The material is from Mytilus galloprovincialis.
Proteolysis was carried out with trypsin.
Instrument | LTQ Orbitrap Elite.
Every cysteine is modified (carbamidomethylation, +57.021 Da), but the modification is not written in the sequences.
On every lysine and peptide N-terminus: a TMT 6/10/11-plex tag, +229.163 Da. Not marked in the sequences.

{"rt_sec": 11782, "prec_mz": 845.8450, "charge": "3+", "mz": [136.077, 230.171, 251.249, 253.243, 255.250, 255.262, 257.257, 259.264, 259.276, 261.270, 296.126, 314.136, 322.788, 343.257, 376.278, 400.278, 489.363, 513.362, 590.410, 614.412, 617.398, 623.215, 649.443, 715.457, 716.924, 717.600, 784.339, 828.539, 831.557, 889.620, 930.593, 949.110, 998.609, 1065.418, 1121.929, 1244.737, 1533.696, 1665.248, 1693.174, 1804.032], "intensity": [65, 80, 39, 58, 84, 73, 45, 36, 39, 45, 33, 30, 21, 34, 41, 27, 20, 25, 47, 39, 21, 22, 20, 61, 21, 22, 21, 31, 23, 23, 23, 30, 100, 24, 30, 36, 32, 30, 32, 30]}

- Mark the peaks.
  immonium Y at 136.077, cleaved tag at 230.171, int(PES-H2O) at 296.126, int(PES) at 314.136, b1 at 343.257, y1 at 376.278, b2 at 400.278, y2 at 489.363, b3 at 513.362, y3 at 590.410, b4 at 614.412, b5 at 715.457, b6 at 828.539, y5 at 831.557, b8-H2O at 998.609, y14-NH3 at 1804.032

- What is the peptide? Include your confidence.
  IGITTLTSYIPESVQITLK
Probability correct: 99%